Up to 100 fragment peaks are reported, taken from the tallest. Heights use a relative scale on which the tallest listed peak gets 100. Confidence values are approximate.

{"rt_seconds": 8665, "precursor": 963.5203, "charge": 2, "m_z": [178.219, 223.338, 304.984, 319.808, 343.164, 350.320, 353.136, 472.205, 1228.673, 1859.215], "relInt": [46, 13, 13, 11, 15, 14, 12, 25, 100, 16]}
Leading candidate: NVEELIPALDLLC(+57.02)SAIR
Match confidence: 0.60
Fragment annotation: 343.164 is b3 | 472.205 is b4 | 1228.673 is y11

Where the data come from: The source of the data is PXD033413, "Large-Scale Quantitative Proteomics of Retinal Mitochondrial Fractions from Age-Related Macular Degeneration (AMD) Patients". The sample was prepared from Homo sapiens. The sample was digested using trypsin. The measurements were made on Orbitrap Fusion Lumos.